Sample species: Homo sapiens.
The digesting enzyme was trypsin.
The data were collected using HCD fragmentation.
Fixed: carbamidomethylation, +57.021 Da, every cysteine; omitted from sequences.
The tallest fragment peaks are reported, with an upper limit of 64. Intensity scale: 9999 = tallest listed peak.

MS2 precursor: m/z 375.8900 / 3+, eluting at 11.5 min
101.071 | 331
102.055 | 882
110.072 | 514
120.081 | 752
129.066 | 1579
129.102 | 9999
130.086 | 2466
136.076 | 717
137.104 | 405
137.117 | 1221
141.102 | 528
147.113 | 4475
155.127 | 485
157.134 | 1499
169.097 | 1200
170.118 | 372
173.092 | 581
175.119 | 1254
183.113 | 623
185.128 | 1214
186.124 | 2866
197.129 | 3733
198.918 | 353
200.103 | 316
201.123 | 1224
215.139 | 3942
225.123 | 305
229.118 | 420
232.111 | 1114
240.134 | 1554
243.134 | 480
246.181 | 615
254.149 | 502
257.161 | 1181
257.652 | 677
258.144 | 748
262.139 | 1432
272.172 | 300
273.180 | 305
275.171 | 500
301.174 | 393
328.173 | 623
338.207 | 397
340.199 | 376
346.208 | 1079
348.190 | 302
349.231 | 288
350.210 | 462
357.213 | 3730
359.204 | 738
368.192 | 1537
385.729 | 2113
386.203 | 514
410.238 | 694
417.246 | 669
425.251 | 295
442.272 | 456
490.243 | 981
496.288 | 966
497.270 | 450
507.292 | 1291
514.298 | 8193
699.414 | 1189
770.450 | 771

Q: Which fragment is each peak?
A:
101.07: imm. Q
102.06: a1
129.10: y1-H2O
130.09: y1-NH3
147.11: y1
215.14: a2
225.12: b2-H2O
240.13: PAA internal
243.13: b2
257.16: y2-H2O
257.65: y5++
258.14: y2-NH3
275.17: y2
338.21: b3-H2O
346.21: y3
350.21: y7++
368.19: PAAQ internal
385.73: y8++
417.25: y4
442.27: y9++
497.27: y5-NH3
514.30: y5
699.41: y7
770.45: y8

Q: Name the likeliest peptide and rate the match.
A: EILAGKPAAQK [very likely]

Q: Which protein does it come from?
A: Syntaxin-10 (STX10, O60499), residues 121 to 131.

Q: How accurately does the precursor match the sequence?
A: theoretical_mz=375.8924; error=-6.4 ppm.